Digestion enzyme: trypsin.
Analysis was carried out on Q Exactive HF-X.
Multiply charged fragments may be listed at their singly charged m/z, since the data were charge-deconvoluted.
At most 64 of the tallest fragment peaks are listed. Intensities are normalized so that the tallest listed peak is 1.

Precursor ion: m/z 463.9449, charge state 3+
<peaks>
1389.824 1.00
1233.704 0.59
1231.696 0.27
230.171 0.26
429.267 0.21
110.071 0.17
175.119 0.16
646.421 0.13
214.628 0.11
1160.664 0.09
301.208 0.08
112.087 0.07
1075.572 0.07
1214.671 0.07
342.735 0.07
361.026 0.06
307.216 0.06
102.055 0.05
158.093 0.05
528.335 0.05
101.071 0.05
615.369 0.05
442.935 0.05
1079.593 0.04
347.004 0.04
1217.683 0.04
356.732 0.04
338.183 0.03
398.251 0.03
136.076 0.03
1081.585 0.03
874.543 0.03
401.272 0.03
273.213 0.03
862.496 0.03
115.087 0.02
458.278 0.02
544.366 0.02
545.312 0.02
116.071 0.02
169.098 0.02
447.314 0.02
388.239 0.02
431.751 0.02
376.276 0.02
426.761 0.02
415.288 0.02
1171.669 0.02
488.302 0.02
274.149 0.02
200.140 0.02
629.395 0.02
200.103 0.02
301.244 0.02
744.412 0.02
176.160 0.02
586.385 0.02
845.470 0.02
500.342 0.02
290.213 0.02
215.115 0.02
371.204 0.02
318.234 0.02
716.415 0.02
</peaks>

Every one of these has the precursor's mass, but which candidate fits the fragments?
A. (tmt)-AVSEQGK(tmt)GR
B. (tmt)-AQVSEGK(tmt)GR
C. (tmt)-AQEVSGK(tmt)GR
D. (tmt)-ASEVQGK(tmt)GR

Choose B, (tmt)-AQVSEGK(tmt)GR. Matched b and y fragment ions: 5 for A, 11 for B, 6 for C and 6 for D.

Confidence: almost certain, 99%
Ion assignments: 1389.824 prec | 230.171 whole tag | 429.267 b(2) | 175.119 y(1) | 646.421 y(4) | 301.208 b(1) | 112.087 R-17 immonium | 102.055 E immonium | 158.093 y(1)-17 | 528.335 b(3) | 101.071 Q immonium | 615.369 b(4) | 401.272 a(2) | 273.213 a(1) | 862.496 y(6) | 545.312 y(8)^2+ | 388.239 y(5)^2+ | 431.751 y(6)^2+ | 629.395 y(4)-17 | 744.412 b(5) | 845.470 y(6)-17 | 500.342 a(3) | 215.115 y(2)-17 | 716.415 a(5)